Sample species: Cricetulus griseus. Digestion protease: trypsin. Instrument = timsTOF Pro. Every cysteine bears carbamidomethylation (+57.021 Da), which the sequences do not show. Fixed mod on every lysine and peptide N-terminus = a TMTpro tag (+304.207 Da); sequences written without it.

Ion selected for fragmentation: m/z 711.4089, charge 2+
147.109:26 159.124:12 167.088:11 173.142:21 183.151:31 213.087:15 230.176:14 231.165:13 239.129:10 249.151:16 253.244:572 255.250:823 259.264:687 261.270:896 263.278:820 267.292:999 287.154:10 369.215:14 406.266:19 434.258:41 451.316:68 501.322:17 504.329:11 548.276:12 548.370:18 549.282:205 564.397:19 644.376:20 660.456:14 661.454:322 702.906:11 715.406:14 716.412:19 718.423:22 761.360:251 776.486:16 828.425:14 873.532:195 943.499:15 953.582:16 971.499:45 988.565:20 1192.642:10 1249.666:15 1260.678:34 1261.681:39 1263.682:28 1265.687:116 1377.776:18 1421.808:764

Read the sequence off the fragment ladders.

The uncharged mass of the precursor at m/z 711.4089 (2+) is 1420.803 Da.

With water plus a proton (19.018) as the starting point, the y ladder from the C-terminus reads:
y1 451.316: +432.298 = K(+304.21)
y2 564.397: +113.081 = L/I
y3 661.454: +97.057 = P
y4 776.486: +115.032 = D
y5 873.532: +97.046 = P
y6 988.565: +115.033 = D
MH+ minus the last y ion: 433.25 = E with the terminal +304.21

Stepping through the b ions from the N-terminus, beginning from a proton (1.007):
b1 434.258: +433.251 = E with the terminal +304.21
b2 549.282: +115.024 = D
b4 761.360: +212.078 = tentatively D + P, order unknown
b6 971.499: +210.139 = tentatively L/I + P, order unknown
Final b -> MH+ less water: 432.30 = K(+304.21)

Assigned peptide EDPDPLK, theoretical mass 1420.806 Da. The mass differences alone cannot distinguish L from I.

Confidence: 0.99
Peak annotations: y1 = 451.316; y2 = 564.397; y3 = 661.454; y4 = 776.486; y5 = 873.532; y6 = 988.565; b1 = 434.258; b2 = 549.282; b4 = 761.360; b6 = 971.499; a1 = 406.266; a6 = 943.499; prec-NH3++ = 702.906; prec = 1421.808